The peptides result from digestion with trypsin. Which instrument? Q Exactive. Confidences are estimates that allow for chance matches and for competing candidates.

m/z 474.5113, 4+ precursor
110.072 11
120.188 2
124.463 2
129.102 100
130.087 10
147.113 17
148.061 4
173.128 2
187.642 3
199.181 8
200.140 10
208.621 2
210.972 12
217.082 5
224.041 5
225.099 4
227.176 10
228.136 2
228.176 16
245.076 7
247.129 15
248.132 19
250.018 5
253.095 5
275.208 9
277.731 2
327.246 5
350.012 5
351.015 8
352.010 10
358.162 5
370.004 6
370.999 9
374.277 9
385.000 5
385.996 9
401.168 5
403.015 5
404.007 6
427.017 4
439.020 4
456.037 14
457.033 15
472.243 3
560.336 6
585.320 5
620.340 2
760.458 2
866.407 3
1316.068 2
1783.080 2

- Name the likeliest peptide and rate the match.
  VKDELANIDHSIADVKK
Confidence in the match: high, 99%

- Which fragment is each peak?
  110.072: imm. H, 129.102: y1-H2O, 130.087: y1-NH3, 147.113: y1, 187.642: y3++, 275.208: y2, 374.277: y3, 472.243: b4, 560.336: y5, 585.320: b5, 620.340: y11++, 760.458: y7

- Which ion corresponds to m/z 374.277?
  m/z 374.277 represents y3, namely the last 3 residues (VKK), charge 1+.

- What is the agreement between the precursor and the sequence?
  We calculate m/z 474.5113, so the error is +0.1 ppm.

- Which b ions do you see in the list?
  b4 and b5.